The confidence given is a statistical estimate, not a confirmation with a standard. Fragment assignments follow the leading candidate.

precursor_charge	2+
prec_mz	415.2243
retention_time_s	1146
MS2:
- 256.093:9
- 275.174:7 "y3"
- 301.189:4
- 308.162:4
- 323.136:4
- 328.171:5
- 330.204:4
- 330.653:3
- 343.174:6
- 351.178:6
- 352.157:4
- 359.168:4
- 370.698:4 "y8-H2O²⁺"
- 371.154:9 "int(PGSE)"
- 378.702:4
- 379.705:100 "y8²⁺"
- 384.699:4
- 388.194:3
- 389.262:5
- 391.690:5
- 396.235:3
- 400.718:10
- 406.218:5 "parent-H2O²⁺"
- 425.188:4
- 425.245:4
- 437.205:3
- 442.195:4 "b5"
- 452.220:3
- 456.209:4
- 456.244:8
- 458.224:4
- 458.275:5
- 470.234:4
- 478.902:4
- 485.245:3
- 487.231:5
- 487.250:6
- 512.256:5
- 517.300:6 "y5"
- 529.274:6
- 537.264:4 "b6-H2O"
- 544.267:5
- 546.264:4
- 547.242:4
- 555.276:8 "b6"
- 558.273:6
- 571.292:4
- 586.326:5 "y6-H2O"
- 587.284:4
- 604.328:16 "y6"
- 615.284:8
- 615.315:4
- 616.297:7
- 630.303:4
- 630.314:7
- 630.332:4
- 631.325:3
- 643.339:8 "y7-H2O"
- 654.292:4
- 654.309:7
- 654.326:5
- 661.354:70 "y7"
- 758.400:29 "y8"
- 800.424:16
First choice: APGSEIAGK (99%)
Modified residues: none
Share of listed intensity explained: 52%
Backbone bonds with an ion: 6 of 8
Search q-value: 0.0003
Protein: Phosphate acetyltransferase (pta, A0AAP2H308)
Location: 260-268

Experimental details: Sampled organism(s): Phocaeicola dorei CL02T00C15. Conditions of this sample: strain: CL02T00C15; medium: SAB+ broth. The enzyme used for digestion was trypsin. Acquisition instrument: timsTOF Pro.